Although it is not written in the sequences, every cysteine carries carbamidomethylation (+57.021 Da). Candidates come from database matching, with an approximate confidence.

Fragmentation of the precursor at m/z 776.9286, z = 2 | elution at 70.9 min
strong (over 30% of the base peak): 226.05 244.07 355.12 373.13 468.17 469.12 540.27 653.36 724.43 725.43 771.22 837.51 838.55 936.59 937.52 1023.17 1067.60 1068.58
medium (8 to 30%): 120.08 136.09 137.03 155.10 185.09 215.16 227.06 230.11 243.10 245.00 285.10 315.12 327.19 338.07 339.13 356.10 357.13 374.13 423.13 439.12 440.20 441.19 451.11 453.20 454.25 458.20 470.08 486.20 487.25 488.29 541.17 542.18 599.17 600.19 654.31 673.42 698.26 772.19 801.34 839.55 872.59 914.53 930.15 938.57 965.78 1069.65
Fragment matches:
| m/z | ion |
|---|---|
| 155.10 | y1 |
| 226.05 | y2 or b2-H2O |
| 244.07 | b2 |
| 355.12 | b3-H2O |
| 373.13 | b3 |
| 374.13 | b3 M+1 |
| 453.20 | y4 |
| 458.20 | a4 |
| 468.17 | b4-H2O |
| 486.20 | b4 |
| 540.27 | y5 |
| 541.17 | y5 M+1 |
| 599.17 | b5-H2O |
| 600.19 | b5-NH3 |
| 653.36 | y6 |
| 654.31 | y6 M+1 |
| 698.26 | b6-H2O |
| 724.43 | y7 |
| 725.43 | y7 M+1 |
| 837.51 | y8 |
| 838.55 | y8 M+1 |
| 936.59 | y9 |
| 1067.60 | y10 |
Ranking:
  ENELMVLALSNLAK(+8)	0.99
Mass error: +0.3 ppm
Matched intensity: 52%
Backbone bonds with an ion: 10 of 13
Species: Saccharomyces cerevisiae

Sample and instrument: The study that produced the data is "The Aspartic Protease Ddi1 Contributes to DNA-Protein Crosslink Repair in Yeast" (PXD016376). Sample: Saccharomyces cerevisiae. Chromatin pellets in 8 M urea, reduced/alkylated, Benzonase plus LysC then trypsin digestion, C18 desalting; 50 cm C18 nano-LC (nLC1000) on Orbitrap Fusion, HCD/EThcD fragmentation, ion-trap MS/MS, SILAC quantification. Peptides were generated by digestion with trypsin. The measurements used Orbitrap Fusion as the mass spectrometer and HCD for fragmentation. The fragment scans are low resolution (about ±0.5 m/z).